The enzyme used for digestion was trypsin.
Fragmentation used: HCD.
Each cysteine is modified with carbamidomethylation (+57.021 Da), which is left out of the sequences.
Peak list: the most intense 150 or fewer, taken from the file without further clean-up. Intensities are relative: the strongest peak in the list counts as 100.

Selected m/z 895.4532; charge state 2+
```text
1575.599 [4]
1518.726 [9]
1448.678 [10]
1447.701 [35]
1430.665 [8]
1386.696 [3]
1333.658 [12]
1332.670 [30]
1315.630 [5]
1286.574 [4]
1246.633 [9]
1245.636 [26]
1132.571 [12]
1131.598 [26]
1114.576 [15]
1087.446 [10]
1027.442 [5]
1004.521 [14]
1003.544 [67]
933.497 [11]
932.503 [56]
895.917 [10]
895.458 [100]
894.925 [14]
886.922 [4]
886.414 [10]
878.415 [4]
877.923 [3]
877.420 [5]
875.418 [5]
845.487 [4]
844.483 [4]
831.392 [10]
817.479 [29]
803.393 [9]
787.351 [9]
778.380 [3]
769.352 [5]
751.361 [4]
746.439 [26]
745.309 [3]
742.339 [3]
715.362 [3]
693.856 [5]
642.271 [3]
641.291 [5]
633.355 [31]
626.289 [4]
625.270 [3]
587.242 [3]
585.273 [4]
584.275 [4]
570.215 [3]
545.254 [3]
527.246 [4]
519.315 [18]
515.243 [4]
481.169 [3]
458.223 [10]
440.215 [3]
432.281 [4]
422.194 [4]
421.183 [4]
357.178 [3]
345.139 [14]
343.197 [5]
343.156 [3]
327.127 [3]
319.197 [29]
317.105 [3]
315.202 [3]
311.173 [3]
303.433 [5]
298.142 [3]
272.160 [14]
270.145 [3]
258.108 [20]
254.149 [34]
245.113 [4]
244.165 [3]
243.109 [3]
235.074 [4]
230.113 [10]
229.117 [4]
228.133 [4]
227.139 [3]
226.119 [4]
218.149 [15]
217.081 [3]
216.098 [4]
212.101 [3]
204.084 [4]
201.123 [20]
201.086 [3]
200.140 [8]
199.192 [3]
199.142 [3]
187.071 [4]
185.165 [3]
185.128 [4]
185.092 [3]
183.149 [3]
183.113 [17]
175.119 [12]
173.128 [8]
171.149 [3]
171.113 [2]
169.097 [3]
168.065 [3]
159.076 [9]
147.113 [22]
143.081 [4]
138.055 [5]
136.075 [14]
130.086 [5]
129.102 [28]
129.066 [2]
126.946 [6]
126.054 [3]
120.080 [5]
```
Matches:
1. LSAADSNQADALNSLTAK (very high, 99%)
PTMs: none; Monoisotopic mass: 1788.8854 Da; Precursor error: +3.6 ppm; Observed mass: 1788.892 Da; Peptide ends: one end was not made by the enzyme; Order not fixed by the main ion series: L1-S2
Annotation: 129.10 [y1-H2O], 130.09 [y1-NH3], 143.08 [internal AA], 147.11 [y1], 159.08 [internal SA], 173.13 [a2], 183.11 [b2-H2O], 185.13 [internal AL], 187.07 [internal AD], 200.14 [y2-H2O], 201.12 [b2], 212.10 [internal SAA-H2O], 218.15 [y2], 228.13 [internal LN], 230.11 [internal SAA], 243.11 [internal NQ], 244.17 [a3], 254.15 [b3-H2O], 258.11 [internal AAD], 272.16 [b3], 315.20 [a4], 319.20 [y3], 343.20 [b4], 345.14 [internal SAAD], 432.28 [y4], 440.22 [b5-H2O], 458.22 [b5], 519.32 [y5], 527.25 [b6-H2O], 545.25 [b6], 633.36 [y6], 641.29 [b7-H2O], 642.27 [b7-NH3], 746.44 [y7], 751.36 [y15-NH3++], 769.35 [b8-H2O], 787.35 [b8], 817.48 [y8], 932.50 [y9], 1003.54 [y10], 1114.58 [y11-NH3], 1131.60 [y11], 1245.64 [y12], 1246.63 [y12 M+1], 1332.67 [y13], 1430.67 [y14-NH3], 1447.70 [y14], 1518.73 [y15]